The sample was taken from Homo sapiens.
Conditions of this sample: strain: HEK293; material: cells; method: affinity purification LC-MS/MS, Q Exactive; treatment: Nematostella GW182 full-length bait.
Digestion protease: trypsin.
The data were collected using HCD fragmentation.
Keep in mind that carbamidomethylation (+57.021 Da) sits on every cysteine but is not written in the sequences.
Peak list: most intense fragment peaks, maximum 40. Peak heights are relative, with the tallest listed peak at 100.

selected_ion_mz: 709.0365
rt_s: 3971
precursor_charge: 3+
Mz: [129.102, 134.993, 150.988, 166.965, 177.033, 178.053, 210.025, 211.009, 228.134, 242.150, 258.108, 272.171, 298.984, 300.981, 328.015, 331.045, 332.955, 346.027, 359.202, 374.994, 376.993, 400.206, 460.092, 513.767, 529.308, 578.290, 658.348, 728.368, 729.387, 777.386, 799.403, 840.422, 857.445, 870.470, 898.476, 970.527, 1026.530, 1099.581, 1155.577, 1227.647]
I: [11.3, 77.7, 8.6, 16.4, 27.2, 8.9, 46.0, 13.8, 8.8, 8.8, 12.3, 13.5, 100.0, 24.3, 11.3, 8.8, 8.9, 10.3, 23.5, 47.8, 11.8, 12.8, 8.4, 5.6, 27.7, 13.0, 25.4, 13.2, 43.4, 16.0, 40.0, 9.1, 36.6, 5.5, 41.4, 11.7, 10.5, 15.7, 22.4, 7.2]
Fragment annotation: 272.171 y2, 359.202 y3, 529.308 y5, 658.348 y6, 729.387 y7, 857.445 y8, 970.527 y9, 1099.581 y10, 728.368 b7, 799.403 b8, 400.206 b8++, 898.476 b9, 1026.530 b10, 513.767 b10++, 1155.577 b11, 578.290 b11++, 228.134 y4-NH3++, 840.422 y8-NH3, 242.150 int. LQ, 258.108 int. QQ(deam)
Match: DVTRGQAAVQQ(deam)LQAEGLSPR [99%]
Theoretical neutral mass: 2124.0923 Da
Matched intensity: 46%
Cleavages seen: 11 of 19